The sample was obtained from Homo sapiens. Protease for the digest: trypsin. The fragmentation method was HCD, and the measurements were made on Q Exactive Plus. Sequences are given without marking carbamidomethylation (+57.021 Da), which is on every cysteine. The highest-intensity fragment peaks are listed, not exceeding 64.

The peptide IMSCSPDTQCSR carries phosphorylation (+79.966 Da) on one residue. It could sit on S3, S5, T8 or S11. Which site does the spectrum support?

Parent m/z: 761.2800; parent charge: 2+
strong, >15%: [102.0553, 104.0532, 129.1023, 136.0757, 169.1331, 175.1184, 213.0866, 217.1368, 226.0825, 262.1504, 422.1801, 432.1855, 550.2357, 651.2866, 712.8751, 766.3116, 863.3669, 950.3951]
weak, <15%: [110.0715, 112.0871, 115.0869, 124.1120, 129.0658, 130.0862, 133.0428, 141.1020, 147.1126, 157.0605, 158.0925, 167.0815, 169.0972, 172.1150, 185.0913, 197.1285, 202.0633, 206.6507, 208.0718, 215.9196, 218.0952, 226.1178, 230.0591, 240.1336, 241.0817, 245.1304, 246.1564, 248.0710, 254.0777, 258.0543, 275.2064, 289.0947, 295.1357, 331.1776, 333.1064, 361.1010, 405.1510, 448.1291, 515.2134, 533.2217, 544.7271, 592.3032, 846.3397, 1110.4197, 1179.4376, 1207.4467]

S3, not S5, is consistent with y8 at 950.3951 and y9 at 1110.4197. The evidence from y7++ at 432.1855, y5 at 651.2866 and y7 at 863.3669 fits S3 and not T8. A fit to y7++ at 432.1855, y5 at 651.2866 and y7 at 863.3669 is obtained with S3 and not with S11. The modified residue is S3: IMS(ph)CSPDTQCSR.

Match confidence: almost certain, 99%
Peak identities:
- immonium M, 104.05
- immonium R-NH3, 112.09
- immonium C(cam), 133.04
- y1-NH3, 158.09
- SP-H2O internal, 167.08
- y1, 175.12
- SP internal, 185.09
- PD internal, 213.09
- a2, 217.14
- CS-H2O internal, 230.06
- b2, 245.13
- CS internal, 248.07
- y2, 262.15
- QC internal, 289.09
- y3-NH3, 405.15
- y3, 422.18
- y7++, 432.19
- y4, 550.24
- y5, 651.29
- y6, 766.31
- y7-NH3, 846.34
- y7, 863.37
- y8, 950.40
- y9, 1110.42
- y10-H3PO4, 1179.44